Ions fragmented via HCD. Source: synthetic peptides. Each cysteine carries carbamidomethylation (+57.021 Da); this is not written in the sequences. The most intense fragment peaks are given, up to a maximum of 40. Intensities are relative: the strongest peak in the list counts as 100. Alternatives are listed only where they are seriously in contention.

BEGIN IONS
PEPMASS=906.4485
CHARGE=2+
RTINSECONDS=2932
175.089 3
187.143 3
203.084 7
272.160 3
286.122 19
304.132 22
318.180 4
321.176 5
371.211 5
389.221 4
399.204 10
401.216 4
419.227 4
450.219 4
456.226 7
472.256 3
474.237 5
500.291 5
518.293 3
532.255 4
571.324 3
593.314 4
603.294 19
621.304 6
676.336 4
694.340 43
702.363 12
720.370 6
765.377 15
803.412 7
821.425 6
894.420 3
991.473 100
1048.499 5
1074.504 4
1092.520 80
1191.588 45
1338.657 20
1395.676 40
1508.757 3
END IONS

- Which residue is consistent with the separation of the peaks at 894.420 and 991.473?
  The peaks are 97.053 apart, matching proline (P) with residue mass 97.053.

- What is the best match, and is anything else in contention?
  MATLGFVTPEAPFESSK, firm

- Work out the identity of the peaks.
  175.089  a2
203.084  b2
272.160  int TLG
286.122  b3-H2O
304.132  b3
318.180  int LGF
321.176  y3
399.204  b4-H2O
419.227  int TLGF
450.219  y4
456.226  b5-H2O
474.237  b5
593.314  a6
603.294  b6-H2O
621.304  b6
694.340  y6
702.363  b7-H2O
720.370  b7
765.377  y7
803.412  b8-H2O
821.425  b8
894.420  y8
991.473  y9
1074.504  y10-H2O
1092.520  y10
1191.588  y11
1338.657  y12
1395.676  y13
1508.757  y14

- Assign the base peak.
  m/z 991.473 represents y9, namely the last 9 residues (PEAPFESSK), charge 1+.

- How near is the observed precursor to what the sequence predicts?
  The calculated value is m/z 906.4478, and the resulting error is +0.7 ppm.